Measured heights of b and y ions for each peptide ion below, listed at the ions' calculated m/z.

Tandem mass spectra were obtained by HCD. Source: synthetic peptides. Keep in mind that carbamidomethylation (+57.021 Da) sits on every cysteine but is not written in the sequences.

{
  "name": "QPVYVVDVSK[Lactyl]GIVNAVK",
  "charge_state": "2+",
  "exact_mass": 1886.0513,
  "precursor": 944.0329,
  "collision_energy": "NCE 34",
  "mz": [147.113, 226.119, 246.181, 317.218, 325.187, 431.261, 488.250, 530.330, 700.435, 900.551, 987.583, 1086.652, 1201.679, 1300.747, 1399.816, 1562.879, 1661.947],
  "int": [89.2, 29.3, 36.6, 27.7, 58.4, 88.8, 12.6, 66.2, 61.3, 23.6, 89.4, 32.3, 100.0, 82.9, 48.0, 20.0, 16.6],
  "ann": ["y_1", "b_2", "y_2", "y_3", "b_3", "y_4", "b_4", "y_5", "y_7", "y_8", "y_9", "y_10", "y_11", "y_12", "y_13", "y_14", "y_15"]
}

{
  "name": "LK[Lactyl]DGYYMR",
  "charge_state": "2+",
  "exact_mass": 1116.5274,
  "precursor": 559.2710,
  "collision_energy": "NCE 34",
  "mz": [175.119, 306.159, 314.207, 325.163, 469.223, 502.729, 632.286, 689.308, 804.334, 1004.451],
  "int": [75.5, 3.7, 9.4, 0.5, 7.8, 3.6, 4.9, 52.9, 100.0, 32.9],
  "ann": ["y_1", "y_2", "b_2", "b_5²⁺", "y_3", "y_7²⁺", "y_4", "y_5", "y_6", "y_7"]
}

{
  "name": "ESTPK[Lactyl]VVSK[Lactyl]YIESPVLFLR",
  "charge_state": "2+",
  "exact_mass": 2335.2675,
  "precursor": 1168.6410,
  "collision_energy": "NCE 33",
  "mz": [175.119, 288.203, 435.271, 548.355, 744.477, 831.509, 960.551, 961.554, 1073.635, 1236.699, 1436.815, 1523.847, 1622.915, 1721.984],
  "int": [31.0, 8.8, 6.6, 8.4, 22.7, 44.3, 26.0, 10.9, 35.3, 64.5, 21.1, 100.0, 74.8, 29.1],
  "ann": ["y_1", "y_2", "y_3", "y_4", "y_6", "y_7", "y_8", "y_15²⁺", "y_9", "y_10", "y_11", "y_12", "y_13", "y_14"]
}

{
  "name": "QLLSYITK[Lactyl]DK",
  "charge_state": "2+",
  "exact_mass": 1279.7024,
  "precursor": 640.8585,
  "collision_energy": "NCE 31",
  "mz": [147.113, 242.150, 262.140, 355.234, 420.229, 442.266, 462.256, 510.292, 520.287, 563.304, 567.806, 676.388, 819.461, 839.451, 926.483, 1019.577, 1039.567, 1152.651],
  "int": [26.9, 46.8, 13.4, 15.9, 3.4, 1.4, 48.6, 5.8, 2.3, 68.6, 3.9, 55.1, 2.7, 38.1, 100.0, 1.0, 65.3, 5.3],
  "ann": ["y_1", "b_2", "y_2", "b_3", "y_6²⁺", "b_4", "y_3", "b_8²⁺", "y_8²⁺", "y_4", "b_9²⁺", "y_5", "b_7", "y_6", "y_7", "b_8", "y_8", "y_9"]
}

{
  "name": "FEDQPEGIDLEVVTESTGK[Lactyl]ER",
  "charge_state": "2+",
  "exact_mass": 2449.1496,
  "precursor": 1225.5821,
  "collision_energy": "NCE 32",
  "mz": [175.119, 277.118, 304.162, 392.145, 504.278, 520.204, 561.299, 589.307, 617.257, 662.347, 746.299, 749.379, 803.321, 878.421, 916.405, 965.984, 979.469, 1030.013, 1031.432, 1078.537, 1144.516, 1152.048, 1177.606, 1273.558, 1306.649, 1372.627, 1419.733, 1471.695, 1534.760, 1647.844, 1704.865, 1930.960],
  "int": [26.7, 58.9, 18.8, 22.4, 7.3, 31.9, 9.8, 1.4, 5.9, 21.8, 3.6, 53.0, 6.2, 22.5, 19.7, 62.1, 100.0, 1.5, 2.4, 77.3, 8.3, 4.1, 34.6, 5.5, 36.5, 9.5, 20.9, 3.9, 66.8, 10.7, 14.2, 21.7],
  "ann": ["y_1", "b_2", "y_2", "b_3", "y_3", "b_4", "y_4", "y_10²⁺", "b_5", "y_5", "b_6", "y_6", "b_7", "y_7", "b_8", "y_17²⁺", "y_8", "y_18²⁺", "b_9", "y_9", "b_10", "y_20²⁺", "y_10", "b_11", "y_11", "b_12", "y_12", "b_13", "y_13", "y_14", "y_15", "y_17"]
}

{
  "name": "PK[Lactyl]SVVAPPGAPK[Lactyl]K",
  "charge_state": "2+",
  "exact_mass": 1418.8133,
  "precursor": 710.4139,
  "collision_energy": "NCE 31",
  "mz": [147.113, 298.176, 347.229, 376.221, 383.727, 385.208, 444.282, 484.277, 515.319, 537.303, 572.340, 583.345, 637.361, 654.382, 669.393, 751.435, 766.446, 837.483, 905.509, 936.551, 976.546, 1035.620, 1122.652, 1322.768],
  "int": [29.7, 78.3, 17.7, 0.4, 3.9, 38.2, 70.7, 28.0, 3.5, 11.7, 4.9, 16.8, 3.6, 21.5, 20.0, 1.6, 100.0, 36.0, 3.4, 22.9, 10.9, 10.6, 34.7, 3.4],
  "ann": ["y_1", "b_2", "y_2", "b_7²⁺", "y_7²⁺", "b_3", "y_3", "b_4", "y_4", "b_11²⁺", "y_5", "b_5", "b_12²⁺", "b_6", "y_6", "b_7", "y_7", "y_8", "b_9", "y_9", "b_10", "y_10", "y_11", "y_12"]
}

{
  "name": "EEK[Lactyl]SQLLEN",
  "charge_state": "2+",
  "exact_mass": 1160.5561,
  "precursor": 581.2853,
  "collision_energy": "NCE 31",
  "mz": [133.061, 259.092, 262.103, 337.653, 375.187, 394.195, 459.209, 488.271, 546.241, 616.330, 674.299, 703.362, 787.383, 900.467, 903.478, 1029.510, 1032.521],
  "int": [100.0, 4.6, 25.2, 0.8, 7.4, 4.5, 23.1, 3.3, 12.7, 0.6, 11.3, 0.9, 24.9, 7.6, 0.3, 2.3, 0.4],
  "ann": ["y_1", "b_2", "y_2", "b_5²⁺", "y_3", "b_6²⁺", "b_3", "y_4", "b_4", "y_5", "b_5", "y_6", "b_6", "b_7", "y_7", "b_8", "y_8"]
}

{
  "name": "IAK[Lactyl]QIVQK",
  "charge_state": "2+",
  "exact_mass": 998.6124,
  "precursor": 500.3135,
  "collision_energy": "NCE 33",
  "mz": [147.113, 185.128, 244.166, 275.171, 374.240, 385.245, 408.253, 443.771, 487.324, 513.303, 615.382, 626.387, 725.456, 815.499, 886.536],
  "int": [39.6, 24.2, 9.3, 25.6, 41.6, 28.5, 15.8, 8.9, 32.6, 34.2, 45.7, 8.7, 2.4, 69.7, 100.0],
  "ann": ["y_1", "b_2", "y_4²⁺", "y_2", "y_3", "b_3", "y_6²⁺", "y_7²⁺", "y_4", "b_4", "y_5", "b_5", "b_6", "y_6", "y_7"]
}

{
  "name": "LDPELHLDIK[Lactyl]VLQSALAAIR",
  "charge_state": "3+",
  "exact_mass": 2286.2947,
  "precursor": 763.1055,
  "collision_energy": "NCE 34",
  "mz": [175.119, 229.118, 288.203, 353.182, 359.240, 430.277, 543.361, 568.298, 614.398, 623.838, 673.372, 701.430, 705.357, 818.441, 829.489, 837.459, 933.468, 942.573, 1030.099, 1041.641, 1046.552, 1241.758, 1246.668, 1345.736, 1458.820, 1469.869, 1582.953],
  "int": [25.1, 16.1, 7.9, 4.1, 16.0, 25.1, 34.4, 5.6, 38.4, 9.6, 2.4, 100.0, 34.9, 29.5, 87.8, 3.7, 27.6, 61.0, 2.9, 24.7, 30.6, 7.2, 25.0, 15.8, 3.2, 4.6, 4.8],
  "ann": ["y_1", "b_2", "y_2", "b_6²⁺", "y_3", "y_4", "y_5", "b_5", "y_6", "b_10²⁺", "b_11²⁺", "y_7", "b_6", "b_7", "y_8", "b_14²⁺", "b_8", "y_9", "y_18²⁺", "y_10", "b_9", "y_11", "b_10", "b_11", "b_12", "y_13", "y_14"]
}